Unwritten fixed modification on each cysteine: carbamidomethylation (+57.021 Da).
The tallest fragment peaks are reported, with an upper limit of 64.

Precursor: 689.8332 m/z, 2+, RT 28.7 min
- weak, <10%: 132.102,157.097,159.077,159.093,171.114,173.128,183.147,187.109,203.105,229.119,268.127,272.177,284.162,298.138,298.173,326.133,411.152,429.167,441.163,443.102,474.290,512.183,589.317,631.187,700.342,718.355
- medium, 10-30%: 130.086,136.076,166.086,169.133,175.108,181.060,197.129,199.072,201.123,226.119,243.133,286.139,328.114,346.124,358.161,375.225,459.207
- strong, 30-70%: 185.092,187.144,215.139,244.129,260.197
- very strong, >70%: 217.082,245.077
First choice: DETTTLEDVDKL
Certainty: 0.99
Modifications: none | Calculated mass: 1377.6511 Da | Precursor error: +0.5 ppm | Cleavages seen: 8 of 11 | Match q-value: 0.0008 | Order not fixed by the main ion series: D1-E2, T4-L6
Marked peaks:
132.102: y1
217.082: a2
245.077: b2
260.197: y2
328.114: b3-H2O
346.124: b3
358.161: int. LED
375.225: y3
429.167: b4-H2O
459.207: int. TLED
474.290: y4
589.317: y5
700.342: y6-H2O
718.355: y6

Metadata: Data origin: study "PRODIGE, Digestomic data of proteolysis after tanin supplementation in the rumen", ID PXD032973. Source organism: Medicago x varia. Prep note: protease digestion skipped.